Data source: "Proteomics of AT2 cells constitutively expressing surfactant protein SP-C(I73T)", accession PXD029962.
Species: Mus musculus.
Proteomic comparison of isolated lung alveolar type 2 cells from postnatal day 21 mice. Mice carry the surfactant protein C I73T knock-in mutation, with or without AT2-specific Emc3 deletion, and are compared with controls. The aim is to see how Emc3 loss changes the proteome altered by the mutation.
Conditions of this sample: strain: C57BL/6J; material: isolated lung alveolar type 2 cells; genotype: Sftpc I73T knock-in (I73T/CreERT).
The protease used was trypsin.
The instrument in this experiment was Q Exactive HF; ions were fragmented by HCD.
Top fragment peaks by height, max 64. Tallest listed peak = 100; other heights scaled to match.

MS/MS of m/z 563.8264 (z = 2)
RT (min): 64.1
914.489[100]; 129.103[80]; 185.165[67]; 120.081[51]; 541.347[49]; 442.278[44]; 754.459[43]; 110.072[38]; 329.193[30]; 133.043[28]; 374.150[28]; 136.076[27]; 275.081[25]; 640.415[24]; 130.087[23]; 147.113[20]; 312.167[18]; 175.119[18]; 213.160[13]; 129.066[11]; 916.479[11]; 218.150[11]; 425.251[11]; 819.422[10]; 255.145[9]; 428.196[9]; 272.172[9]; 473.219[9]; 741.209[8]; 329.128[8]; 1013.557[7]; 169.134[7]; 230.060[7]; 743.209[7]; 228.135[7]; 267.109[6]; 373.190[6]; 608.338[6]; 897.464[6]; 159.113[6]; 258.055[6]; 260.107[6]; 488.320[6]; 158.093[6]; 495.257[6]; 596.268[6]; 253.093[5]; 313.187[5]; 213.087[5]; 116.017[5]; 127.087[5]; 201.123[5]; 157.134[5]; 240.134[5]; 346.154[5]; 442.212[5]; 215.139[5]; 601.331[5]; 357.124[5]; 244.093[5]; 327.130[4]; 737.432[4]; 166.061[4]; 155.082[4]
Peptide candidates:
* LVC[+57.0215]NVVLGPR - firm, 99%
Modifications: carbamidomethylation on C3
Precursor mass error: +4.8 ppm
Intensity explained: 56%
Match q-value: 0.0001
Source protein: Dynein light chain Tctex-type 4 (Dynlt4, Q8CDY7)
Location: 168-177
Order taken from the database: none
Annotated peaks: y_1+ 175.119 | y_2+ 272.172 | y_3+ 329.193 | y_4+ 442.278 | y_5+ 541.347 | y_6+ 640.415 | y_7+ 754.459 | y_8+ 914.489 | y_9+ 1013.557 | b_2+ 213.160 | b_3+ 373.190 | y_1-NH3+ 158.093 | y_2-NH3+ 255.145 | y_3-NH3+ 312.167 | y_4-NH3+ 425.251 | y_7-NH3+ 737.432 | y_8-NH3+ 897.464 | a_2+ 185.165 | internal GP-CO 127.087 | internal GP 155.082 | internal VC[+57.0215] 260.107 | internal C[+57.0215]N 275.081 | internal NVV 313.187 | internal VC[+57.0215]N 374.150 | internal VC[+57.0215]NV 473.219 | imm. C(cam) 133.043